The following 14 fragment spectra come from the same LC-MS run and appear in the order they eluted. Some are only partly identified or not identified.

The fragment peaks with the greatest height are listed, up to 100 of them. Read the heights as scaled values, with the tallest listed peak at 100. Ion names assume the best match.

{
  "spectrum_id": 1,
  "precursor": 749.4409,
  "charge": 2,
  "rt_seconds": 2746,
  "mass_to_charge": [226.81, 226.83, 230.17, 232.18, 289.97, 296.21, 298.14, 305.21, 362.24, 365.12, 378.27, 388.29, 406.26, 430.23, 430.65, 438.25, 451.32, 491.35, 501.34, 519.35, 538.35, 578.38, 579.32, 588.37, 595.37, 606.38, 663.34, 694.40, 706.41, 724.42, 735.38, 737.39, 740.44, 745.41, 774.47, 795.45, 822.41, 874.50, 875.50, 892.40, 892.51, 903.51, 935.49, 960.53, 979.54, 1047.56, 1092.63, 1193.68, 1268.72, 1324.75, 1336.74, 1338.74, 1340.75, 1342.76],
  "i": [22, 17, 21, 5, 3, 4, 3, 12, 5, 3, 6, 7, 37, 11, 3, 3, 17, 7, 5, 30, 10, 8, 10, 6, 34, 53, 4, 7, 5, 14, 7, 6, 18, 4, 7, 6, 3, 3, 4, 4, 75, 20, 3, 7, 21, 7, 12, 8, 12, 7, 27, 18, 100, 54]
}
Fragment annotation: 451.32 y1 | 538.35 y2 | 595.37 y3 | 724.42 y4 | 795.45 y5 | 892.51 y6 | 979.54 y7 | 1092.63 y8 | 406.26 b1 | 519.35 b2 | 606.38 b3 | 774.47 b5 | 903.51 b6 | 960.53 b7 | 1047.56 b8 | 706.41 y4-H2O | 874.50 y6-H2O | 501.34 b2-H2O | 588.37 b3-H2O | 378.27 a1 | 491.35 a2 | 578.38 a3 | 740.44 parent-H2O(2+) | 298.14 int PAE | 305.21 intact tag
Sequence: (tmtpro)-TLSPAEGSK(tmtpro)
Posterior probability: 99%
Intensity explained: 53% | Observed mass: 1496.867 Da

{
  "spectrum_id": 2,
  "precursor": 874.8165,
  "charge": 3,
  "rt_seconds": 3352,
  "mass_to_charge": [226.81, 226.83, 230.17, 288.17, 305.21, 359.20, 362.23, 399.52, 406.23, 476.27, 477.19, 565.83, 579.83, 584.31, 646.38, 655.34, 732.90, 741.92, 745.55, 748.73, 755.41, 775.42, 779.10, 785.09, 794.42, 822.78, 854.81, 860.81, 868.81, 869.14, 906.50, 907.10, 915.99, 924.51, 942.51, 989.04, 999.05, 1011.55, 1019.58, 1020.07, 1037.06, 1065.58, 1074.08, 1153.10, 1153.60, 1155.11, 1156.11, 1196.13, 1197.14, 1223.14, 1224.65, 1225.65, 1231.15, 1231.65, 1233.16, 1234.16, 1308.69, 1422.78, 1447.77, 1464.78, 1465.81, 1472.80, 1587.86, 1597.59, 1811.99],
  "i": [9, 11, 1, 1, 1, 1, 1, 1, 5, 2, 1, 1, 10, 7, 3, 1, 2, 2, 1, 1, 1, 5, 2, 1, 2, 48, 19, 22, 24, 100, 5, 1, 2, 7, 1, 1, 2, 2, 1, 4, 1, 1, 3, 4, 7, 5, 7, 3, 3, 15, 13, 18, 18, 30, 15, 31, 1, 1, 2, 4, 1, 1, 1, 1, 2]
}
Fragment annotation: 288.17 y2 | 359.20 y3 | 584.31 y5 | 406.23 y7(2+) | 1464.78 y13 | 732.90 y13(2+) | 924.51 y17(2+) | 989.04 y18(2+) | 1074.08 y20(2+) | 362.23 b1 | 476.27 b2 | 646.38 b4 | 775.42 b5 | 579.83 b9(2+) | 741.92 b12(2+) | 1811.99 b15 | 906.50 b15(2+) | 1020.07 b17(2+) | 794.42 y7-NH3 | 1447.77 y13-NH3 | 915.99 y17-NH3(2+) | 1037.06 y19-NH3(2+) | 1065.58 y20-NH3(2+) | 1465.81 b12-NH3 | 1011.55 b17-NH3(2+) | 868.81 parent-H2O(3+) | 869.14 parent-NH3(3+) | 305.21 intact tag
Sequence: (tmtpro)-GNGIELGGRPINISEARPQAP(ox)R
Posterior probability: 75%
Observed mass: 2621.428 Da

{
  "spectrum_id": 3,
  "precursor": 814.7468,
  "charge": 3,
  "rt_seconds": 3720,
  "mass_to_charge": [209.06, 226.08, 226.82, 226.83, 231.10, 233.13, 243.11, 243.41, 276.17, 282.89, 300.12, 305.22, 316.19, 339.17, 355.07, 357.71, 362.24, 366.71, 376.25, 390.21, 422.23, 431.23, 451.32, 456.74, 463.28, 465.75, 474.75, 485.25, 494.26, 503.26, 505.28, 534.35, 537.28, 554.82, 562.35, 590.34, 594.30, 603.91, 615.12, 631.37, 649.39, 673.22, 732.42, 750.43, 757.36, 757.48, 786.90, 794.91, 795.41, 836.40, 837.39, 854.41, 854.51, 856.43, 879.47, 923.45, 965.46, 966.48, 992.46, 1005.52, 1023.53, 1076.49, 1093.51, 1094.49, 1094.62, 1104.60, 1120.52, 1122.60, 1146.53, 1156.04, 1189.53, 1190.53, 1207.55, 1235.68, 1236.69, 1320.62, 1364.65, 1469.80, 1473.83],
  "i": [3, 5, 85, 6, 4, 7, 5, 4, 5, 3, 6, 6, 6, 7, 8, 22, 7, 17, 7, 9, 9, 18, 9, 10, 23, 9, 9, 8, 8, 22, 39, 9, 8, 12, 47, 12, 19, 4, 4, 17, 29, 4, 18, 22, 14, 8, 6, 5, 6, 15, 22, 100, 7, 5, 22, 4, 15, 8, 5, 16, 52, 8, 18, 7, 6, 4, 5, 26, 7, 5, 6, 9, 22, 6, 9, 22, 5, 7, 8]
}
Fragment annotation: 276.17 y2 | 390.21 y3 | 537.28 y4 | 594.30 y5 | 757.36 y6 | 854.41 y7 | 965.46 y8 | 1093.51 y9 | 1207.55 y10 | 1320.62 y11 | 362.24 b1 | 463.28 b2 | 562.35 b3 | 649.39 b4 | 750.43 b5 | 879.47 b6 | 1023.53 b8 | 1122.60 b9 | 1235.68 b10 | 836.40 y7-H2O | 837.39 y7-NH3 | 1076.49 y9-NH3 | 1189.53 y10-H2O | 1190.53 y10-NH3 | 631.37 b4-H2O | 732.42 b5-H2O | 1005.52 b8-H2O | 534.35 a3 | 231.10 int TE | 243.11 int NQ | 305.22 intact tag | 1236.69 b10 M+1
Sequence: (tmtpro)-GTVSTESGVLNQQ(-nh3)PYGFNTR
Posterior probability: 50%
Other candidates: (tmtpro)-GTVSTESGVLNQ(-nh3)QPYGFNTR 20%
Observed mass: 2441.219 Da

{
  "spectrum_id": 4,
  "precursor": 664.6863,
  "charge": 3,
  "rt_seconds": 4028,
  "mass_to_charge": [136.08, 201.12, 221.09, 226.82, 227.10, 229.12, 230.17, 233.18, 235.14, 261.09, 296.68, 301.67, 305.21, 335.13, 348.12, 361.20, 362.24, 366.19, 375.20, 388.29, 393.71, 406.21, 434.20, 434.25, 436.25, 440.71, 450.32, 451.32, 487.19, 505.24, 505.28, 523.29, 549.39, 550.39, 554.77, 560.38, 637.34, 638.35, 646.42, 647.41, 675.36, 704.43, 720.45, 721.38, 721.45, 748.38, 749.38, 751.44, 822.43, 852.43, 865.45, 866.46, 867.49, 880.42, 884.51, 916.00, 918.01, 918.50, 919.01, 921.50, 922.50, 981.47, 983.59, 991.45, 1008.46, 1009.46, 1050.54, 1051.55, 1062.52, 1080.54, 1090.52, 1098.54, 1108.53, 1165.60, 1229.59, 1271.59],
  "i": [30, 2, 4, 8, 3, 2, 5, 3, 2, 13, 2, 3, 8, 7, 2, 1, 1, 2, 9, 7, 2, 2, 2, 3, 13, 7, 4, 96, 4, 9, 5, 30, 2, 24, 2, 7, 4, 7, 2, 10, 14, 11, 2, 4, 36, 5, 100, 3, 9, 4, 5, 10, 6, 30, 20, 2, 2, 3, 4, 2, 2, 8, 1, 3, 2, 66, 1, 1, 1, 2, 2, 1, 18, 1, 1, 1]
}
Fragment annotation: 451.32 y1 | 550.39 y2 | 721.45 y4 | 884.51 y5 | 983.59 y6 | 436.25 b1 | 523.29 b2 | 749.38 b4 | 880.42 b5 | 1009.46 b6 | 1108.53 b7 | 1271.59 b8 | 646.42 y3-H2O | 647.41 y3-NH3 | 704.43 y4-NH3 | 867.49 y5-NH3 | 434.25 y5-NH3(2+) | 505.28 b2-H2O | 991.45 b6-H2O | 1090.52 b7-H2O | 721.38 a4 | 852.43 a5 | 981.47 a6 | 1080.54 a7 | 201.12 int EV-CO | 221.09 int YG | 227.10 int PE | 229.12 int EV | 261.09 int EM | 335.13 int YGN | 434.20 int VYGN | 487.19 int PEME | 136.08 Imm-Y | 305.21 intact tag
Sequence: (tmtpro)-MSPEMEVYGNVK(tmtpro)
Posterior probability: 99%
Intensity explained: 78% | Observed mass: 1991.037 Da

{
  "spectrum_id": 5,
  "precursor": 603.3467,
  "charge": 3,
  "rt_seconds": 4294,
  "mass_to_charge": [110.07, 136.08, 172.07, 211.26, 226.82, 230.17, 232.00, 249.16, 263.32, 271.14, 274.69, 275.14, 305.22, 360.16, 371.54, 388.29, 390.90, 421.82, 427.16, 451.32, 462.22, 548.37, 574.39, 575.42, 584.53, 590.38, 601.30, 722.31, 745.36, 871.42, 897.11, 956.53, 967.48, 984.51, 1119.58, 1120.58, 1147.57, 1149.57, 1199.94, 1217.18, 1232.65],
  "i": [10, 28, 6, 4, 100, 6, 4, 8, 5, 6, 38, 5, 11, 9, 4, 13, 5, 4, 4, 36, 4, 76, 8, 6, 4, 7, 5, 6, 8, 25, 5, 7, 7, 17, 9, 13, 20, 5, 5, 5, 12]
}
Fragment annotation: 451.32 y1 | 548.37 y2 | 274.69 y2(2+) | 172.07 b2 | 271.14 b3 | 871.42 b8 | 984.51 b9 | 1147.57 b10 | 967.48 b9-NH3 | 1119.58 a10 | 136.08 Imm-Y | 305.22 intact tag | 1120.58 a10 M+1
Sequence: NGVSDRLELYLPK(tmtpro)
Posterior probability: 99%
Intensity explained: 52% | Observed mass: 1807.018 Da

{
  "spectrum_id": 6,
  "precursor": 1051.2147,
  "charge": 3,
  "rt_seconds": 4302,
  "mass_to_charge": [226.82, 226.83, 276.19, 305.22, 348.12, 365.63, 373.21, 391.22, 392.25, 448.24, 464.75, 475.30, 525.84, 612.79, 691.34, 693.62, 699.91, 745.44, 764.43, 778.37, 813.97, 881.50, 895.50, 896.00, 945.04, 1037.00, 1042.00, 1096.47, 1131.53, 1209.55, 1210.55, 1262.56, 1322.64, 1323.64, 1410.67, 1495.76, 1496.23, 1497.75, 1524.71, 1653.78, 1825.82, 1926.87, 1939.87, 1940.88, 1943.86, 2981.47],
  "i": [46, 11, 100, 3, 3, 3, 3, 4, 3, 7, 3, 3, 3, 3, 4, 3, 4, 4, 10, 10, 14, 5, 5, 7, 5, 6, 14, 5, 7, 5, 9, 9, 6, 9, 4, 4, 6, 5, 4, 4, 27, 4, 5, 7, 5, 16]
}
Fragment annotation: 1131.53 y11 | 1262.56 y12 | 1524.71 y14 | 525.84 b4(2+) | 699.91 b7(2+) | 764.43 b8(2+) | 813.97 b9(2+) | 895.50 b10(2+) | 945.04 b11(2+) | 1322.64 y21-H2O(2+) | 305.22 intact tag | 896.00 b10(2+) M+1
Sequence: (tmtpro)-ALK(tmtpro)EQGYEVYVMGGPGEETLSER picked at isotope +1
Posterior probability: 90%
Intensity explained: 18% | Observed mass: 3150.622 Da (M+1 peak)

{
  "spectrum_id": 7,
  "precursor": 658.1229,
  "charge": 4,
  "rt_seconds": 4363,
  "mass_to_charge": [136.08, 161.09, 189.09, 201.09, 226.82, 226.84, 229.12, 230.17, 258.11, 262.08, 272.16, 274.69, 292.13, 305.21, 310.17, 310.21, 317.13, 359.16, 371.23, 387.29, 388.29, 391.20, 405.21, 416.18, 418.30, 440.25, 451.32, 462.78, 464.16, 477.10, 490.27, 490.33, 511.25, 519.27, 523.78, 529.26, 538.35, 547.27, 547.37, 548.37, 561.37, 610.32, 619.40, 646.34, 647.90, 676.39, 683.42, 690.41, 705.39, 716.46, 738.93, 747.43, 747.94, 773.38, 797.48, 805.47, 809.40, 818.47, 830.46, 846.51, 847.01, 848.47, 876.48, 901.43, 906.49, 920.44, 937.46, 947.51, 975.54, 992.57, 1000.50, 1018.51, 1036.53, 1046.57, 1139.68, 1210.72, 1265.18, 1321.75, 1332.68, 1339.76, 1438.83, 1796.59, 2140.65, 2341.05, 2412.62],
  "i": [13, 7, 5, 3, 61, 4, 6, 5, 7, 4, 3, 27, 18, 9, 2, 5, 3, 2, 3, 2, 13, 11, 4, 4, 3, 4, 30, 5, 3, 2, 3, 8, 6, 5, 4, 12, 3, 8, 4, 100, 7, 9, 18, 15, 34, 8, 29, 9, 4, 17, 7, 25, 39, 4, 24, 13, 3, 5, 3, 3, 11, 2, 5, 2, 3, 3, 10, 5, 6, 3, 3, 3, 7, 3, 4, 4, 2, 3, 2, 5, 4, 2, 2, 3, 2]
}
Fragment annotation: 451.32 y1 | 548.37 y2 | 274.69 y2(2+) | 619.40 y3 | 310.21 y3(2+) | 805.47 y5 | 647.90 y7(2+) | 683.42 y8(2+) | 747.94 y9(2+) | 797.48 y10(2+) | 847.01 y11(2+) | 992.57 y13(2+) | 189.09 b2 | 547.27 b6 | 646.34 b7 | 809.40 b8 | 937.46 b9 | 1036.53 b10 | 738.93 y9-H2O(2+) | 258.11 b3-H2O | 359.16 b4-H2O | 416.18 b5-H2O | 529.26 b6-H2O | 920.44 b9-NH3 | 1018.51 b10-H2O | 161.09 a2 | 519.27 a6 | 201.09 int EA | 229.12 int VE | 272.16 int TGL | 292.13 int YQ | 371.23 int TGLV | 391.20 int VYQ | 490.27 int VYQV | 490.33 int GK(tmtpro) | 561.37 int AGK(tmtpro) | 676.39 int GK(tmtpro)GE | 690.41 int EAGK(tmtpro) | 136.08 Imm-Y | 305.21 intact tag
Sequence: TSSTGLVYQVVEAGK(tmtpro)GEAPK(tmtpro)
Posterior probability: 99%
Intensity explained: 67% | Observed mass: 2628.462 Da

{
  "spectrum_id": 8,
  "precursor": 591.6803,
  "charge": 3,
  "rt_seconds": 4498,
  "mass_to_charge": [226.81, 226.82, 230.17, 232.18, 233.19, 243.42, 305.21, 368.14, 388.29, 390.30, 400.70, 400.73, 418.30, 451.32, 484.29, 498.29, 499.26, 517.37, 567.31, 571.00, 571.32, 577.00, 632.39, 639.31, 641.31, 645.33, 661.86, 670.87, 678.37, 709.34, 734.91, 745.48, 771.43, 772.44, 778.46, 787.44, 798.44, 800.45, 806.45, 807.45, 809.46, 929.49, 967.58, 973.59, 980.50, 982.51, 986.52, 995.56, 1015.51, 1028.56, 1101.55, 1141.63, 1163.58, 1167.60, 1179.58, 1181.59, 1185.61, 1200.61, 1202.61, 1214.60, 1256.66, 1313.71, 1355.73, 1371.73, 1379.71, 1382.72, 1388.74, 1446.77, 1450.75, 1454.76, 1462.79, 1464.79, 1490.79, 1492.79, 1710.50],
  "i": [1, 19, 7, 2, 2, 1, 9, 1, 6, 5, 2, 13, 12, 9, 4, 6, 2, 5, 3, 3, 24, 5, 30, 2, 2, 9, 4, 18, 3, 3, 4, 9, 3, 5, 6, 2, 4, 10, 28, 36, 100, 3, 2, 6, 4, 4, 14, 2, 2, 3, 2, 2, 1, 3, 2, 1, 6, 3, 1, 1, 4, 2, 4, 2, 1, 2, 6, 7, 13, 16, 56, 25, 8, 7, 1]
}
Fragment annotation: 451.32 y1 | 800.45 y4 | 400.73 y4(2+) | 929.49 y5 | 1028.56 y6 | 1141.63 y7 | 571.32 y7(2+) | 1256.66 y8 | 1355.73 y9 | 678.37 y9(2+) | 418.30 b1 | 517.37 b2 | 632.39 b3 | 745.48 b4 | 973.59 b6 | 390.30 a1 | 305.21 intact tag
Sequence: (tmtpro)-LVDIVEPTEK(tmtpro) + a sodium ion in place of a proton (+21.982 Da) (site open)
Posterior probability: 90%
Observed mass: 1772.019 Da

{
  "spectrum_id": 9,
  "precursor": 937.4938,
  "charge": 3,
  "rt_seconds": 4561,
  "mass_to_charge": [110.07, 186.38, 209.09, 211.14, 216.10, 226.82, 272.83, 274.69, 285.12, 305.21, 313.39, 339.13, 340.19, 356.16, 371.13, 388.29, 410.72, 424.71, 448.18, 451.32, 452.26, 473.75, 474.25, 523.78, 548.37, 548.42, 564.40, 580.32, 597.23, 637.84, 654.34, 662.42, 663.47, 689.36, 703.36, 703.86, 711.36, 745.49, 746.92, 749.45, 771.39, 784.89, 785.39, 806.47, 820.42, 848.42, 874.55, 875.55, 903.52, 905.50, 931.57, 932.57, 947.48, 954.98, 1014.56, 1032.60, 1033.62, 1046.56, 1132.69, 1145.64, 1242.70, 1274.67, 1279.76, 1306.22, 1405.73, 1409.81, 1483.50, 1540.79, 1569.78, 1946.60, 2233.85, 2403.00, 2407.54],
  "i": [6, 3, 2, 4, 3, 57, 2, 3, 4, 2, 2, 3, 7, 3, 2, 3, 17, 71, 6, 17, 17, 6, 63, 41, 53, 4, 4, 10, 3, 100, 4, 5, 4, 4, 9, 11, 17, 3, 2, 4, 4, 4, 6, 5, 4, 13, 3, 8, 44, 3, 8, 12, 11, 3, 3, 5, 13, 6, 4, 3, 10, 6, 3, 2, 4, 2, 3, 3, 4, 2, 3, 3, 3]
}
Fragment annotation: 451.32 y1 | 548.37 y2 | 274.69 y2(2+) | 662.42 y3 | 749.45 y4 | 806.47 y5 | 903.52 y6 | 452.26 y6(2+) | 1145.64 y8 | 1242.70 y9 | 654.34 b3 | 711.36 b4 | 848.42 b5 | 424.71 b5(2+) | 947.48 b6 | 474.25 b6(2+) | 1046.56 b7 | 523.78 b7(2+) | 580.32 b8(2+) | 1274.67 b9 | 637.84 b9(2+) | 703.36 b10(2+) | 784.89 b11(2+) | 1014.56 y7-H2O | 820.42 a5 | 1405.73 parent(2+) | 211.14 int PL | 340.19 int PLE | 356.16 int PGSN | 110.07 Imm-H | 305.21 intact tag | 703.86 b10(2+) M+1 | 785.39 b11(2+) M+1
Sequence: (tmtpro)-GQ(deam)YGHVVIDMYPLEPGSNPK(tmtpro)
Posterior probability: 95%
Intensity explained: 72% | Observed mass: 2809.460 Da

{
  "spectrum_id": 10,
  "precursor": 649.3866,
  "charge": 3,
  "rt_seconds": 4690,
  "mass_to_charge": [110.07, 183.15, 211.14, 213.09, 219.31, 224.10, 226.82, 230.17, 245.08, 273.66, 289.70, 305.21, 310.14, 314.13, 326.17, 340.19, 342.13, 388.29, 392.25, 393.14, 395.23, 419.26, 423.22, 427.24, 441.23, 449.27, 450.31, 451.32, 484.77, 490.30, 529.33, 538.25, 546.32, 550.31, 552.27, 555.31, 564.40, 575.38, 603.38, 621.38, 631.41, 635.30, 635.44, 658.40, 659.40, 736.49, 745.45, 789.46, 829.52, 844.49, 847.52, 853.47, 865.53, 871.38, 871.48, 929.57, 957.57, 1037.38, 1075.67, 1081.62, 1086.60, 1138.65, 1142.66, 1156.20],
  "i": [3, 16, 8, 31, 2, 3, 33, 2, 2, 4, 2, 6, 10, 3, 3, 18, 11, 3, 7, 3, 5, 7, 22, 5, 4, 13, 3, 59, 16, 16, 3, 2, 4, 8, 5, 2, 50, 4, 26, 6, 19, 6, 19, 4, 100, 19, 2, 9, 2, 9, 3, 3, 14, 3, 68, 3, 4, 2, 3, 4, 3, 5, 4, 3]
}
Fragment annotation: 451.32 y1 | 564.40 y2 | 635.44 y3 | 736.49 y4 | 865.53 y5 | 1075.67 y7 | 392.25 b1 | 449.27 b2 | 546.32 b3 | 659.40 b4 | 871.48 b6 | 1081.62 b8 | 847.52 y5-H2O | 529.33 y7-H2O(2+) | 853.47 b6-H2O | 631.41 a4 | 183.15 int PL-CO | 211.14 int PL | 213.09 int PD | 310.14 int PDP | 326.17 int LPD | 340.19 int PIE | 423.22 int PLPD | 441.23 int PIET | 552.27 int PDPIE | 305.21 intact tag
Sequence: (tmtpro)-SGPLPDPIETAIK(tmtpro)
Posterior probability: 99%
Intensity explained: 69% | Observed mass: 1945.138 Da

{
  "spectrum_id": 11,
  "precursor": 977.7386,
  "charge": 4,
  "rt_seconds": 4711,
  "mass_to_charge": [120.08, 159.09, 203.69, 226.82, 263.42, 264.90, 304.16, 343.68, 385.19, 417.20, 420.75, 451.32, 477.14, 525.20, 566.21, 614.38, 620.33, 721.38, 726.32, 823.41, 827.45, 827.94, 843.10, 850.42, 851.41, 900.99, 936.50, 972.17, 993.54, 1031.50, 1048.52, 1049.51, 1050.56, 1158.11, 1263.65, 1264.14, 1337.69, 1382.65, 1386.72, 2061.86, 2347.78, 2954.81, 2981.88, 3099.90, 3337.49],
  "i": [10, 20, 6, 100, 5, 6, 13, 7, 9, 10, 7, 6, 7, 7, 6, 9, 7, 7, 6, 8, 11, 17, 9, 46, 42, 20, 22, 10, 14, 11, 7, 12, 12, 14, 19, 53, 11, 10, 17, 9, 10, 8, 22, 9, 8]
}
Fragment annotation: 451.32 y1 | 614.38 y2 | 827.45 y12(2+) | 900.99 y13(2+) | 936.50 y14(2+) | 1050.56 y16(2+) | 1158.11 y18(2+) | 1264.14 y20(2+) | 843.10 y20(3+) | 1337.69 y21(2+) | 620.33 b3 | 721.38 b4 | 850.42 b5 | 1048.52 b7 | 1031.50 b7-NH3 | 385.19 int PTW | 120.08 Imm-F | 159.09 Imm-W
Sequence: (tmtpro)-SNNTEPTWFPDSQN(deam)LAFTSDQAGRPQVYK(tmtpro)
Posterior probability: 60%
Observed mass: 3906.925 Da

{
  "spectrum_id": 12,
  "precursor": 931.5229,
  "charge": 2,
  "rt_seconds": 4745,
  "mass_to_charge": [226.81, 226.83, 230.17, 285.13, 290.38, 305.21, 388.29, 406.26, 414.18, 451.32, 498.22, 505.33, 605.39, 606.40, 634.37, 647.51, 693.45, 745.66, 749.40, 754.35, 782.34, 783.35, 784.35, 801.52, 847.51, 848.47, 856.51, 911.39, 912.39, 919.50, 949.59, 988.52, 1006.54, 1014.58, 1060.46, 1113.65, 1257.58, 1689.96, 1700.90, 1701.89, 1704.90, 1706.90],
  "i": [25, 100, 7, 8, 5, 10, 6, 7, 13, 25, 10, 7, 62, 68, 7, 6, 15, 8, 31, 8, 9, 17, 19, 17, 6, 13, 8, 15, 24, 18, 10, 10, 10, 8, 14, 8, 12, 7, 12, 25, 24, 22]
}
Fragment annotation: 451.32 y1 | 693.45 y3 | 856.51 y4 | 1014.58 y6 | 1113.65 y7 | 406.26 b1 | 505.33 b2 | 634.37 b3 | 749.40 b4 | 848.47 b5 | 919.50 b6 | 1006.54 b7 | 988.52 b7-H2O | 305.21 intact tag
Sequence: (tmtpro)-TVQ(deam)DVASYLEK(tmtpro)
Posterior probability: 99%
Intensity explained: 24% | Observed mass: 1861.031 Da

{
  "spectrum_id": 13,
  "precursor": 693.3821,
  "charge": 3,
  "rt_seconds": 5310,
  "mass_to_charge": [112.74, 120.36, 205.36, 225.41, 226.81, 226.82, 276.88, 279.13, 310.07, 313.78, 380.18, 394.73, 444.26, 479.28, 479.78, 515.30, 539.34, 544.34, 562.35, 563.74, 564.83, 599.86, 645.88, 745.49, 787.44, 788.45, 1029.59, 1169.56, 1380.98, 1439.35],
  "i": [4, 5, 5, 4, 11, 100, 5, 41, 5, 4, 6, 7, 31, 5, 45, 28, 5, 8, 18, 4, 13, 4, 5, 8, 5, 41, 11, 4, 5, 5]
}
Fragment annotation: 279.13 y2 | 380.18 y3 | 562.35 b3 | 788.45 b5 | 1029.59 b8 | 544.34 b3-H2O
Sequence: (tmtpro)-GISPEVAAVATDAVLTPY
Posterior probability: 90%
Intensity explained: 28% | Observed mass: 2077.124 Da

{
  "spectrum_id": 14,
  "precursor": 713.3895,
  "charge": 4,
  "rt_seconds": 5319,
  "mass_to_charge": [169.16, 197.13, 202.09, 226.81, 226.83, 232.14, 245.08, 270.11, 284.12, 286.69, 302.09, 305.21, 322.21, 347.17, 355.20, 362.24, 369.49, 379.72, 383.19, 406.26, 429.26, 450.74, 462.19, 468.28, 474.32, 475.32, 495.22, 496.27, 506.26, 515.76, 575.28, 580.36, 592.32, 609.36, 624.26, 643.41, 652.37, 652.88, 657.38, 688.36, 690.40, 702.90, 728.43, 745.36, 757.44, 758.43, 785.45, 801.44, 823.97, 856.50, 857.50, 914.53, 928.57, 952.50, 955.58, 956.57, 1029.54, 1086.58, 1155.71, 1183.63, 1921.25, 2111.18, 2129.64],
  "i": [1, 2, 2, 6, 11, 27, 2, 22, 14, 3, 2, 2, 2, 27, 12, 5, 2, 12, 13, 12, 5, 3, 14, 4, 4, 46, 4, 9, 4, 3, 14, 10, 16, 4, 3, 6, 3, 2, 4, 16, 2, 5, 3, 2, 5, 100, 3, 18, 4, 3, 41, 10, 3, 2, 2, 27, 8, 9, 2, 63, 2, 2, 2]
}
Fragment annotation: 362.24 b1 | 475.32 b2 | 643.41 b4 | 758.43 b5 | 857.50 b6 | 728.43 b11(2+) | 284.12 int PAN(deam) | 383.19 int PAN(deam)V | 305.21 intact tag
Sequence: (tmtpro)-GLPAN(deam)VRTVLEALPAASHPMDVMR
Posterior probability: 55%
Observed mass: 2849.529 Da

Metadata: Protease for the digest: trypsin. Instrument = Orbitrap Fusion Lumos.